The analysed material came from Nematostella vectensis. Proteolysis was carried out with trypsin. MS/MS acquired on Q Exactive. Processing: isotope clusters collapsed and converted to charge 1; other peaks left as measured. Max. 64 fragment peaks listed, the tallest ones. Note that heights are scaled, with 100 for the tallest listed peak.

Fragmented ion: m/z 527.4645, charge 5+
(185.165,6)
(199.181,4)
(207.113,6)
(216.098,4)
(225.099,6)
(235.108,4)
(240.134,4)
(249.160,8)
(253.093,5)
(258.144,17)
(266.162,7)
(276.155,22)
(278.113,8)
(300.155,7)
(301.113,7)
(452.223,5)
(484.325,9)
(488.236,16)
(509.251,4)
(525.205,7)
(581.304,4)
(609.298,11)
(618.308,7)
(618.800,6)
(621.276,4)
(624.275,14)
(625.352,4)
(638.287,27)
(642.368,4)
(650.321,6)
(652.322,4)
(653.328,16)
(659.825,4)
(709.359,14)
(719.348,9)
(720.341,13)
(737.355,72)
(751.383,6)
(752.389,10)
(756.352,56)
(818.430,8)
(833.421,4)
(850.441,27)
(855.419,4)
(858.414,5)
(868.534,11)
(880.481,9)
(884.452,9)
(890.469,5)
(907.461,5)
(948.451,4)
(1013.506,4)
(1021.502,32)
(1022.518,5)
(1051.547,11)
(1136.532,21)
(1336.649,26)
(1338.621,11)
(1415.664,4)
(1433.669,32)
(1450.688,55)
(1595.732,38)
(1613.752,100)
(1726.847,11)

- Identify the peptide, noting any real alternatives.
  1) GILSHNGEVIYNTVDHKPGNPDEK [very high]

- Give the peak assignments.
  y2 (276.155) | y4 (488.236) | y7 (756.352) | y8 (884.452) | y9 (1021.502) | y10 (1136.532) | y11^2 (618.308) | y12 (1336.649) | y13 (1450.688) | y14 (1613.752) | y15 (1726.847) | y16^3 (609.298) | y17^3 (652.322) | b9 (907.461) | y2-H2O (258.144) | y12-H2O^2 (659.825) | y13-NH3 (1433.669) | y14-H2O (1595.732) | y15-NH3^2 (855.419) | int NT (216.098) | int SH (225.099) | int DH (253.093) | int HK (266.162) | int YN (278.113) | int NGE (301.113) | int LSHN (452.223)

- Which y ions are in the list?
  y2, y4, y7, y8, y9, y10, y11, y12, y13, y14, y15, y16 and y17.

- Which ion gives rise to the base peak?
  The ion observed at m/z 1613.752 is y14. It represents the last 14 residues (YNTVDHKPGNPDEK), charge 1+.

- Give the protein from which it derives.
  PPM-type phosphatase domain-containing protein (NEMVEDRAFT_v1g213347, A7SJS2), residues 153 to 176.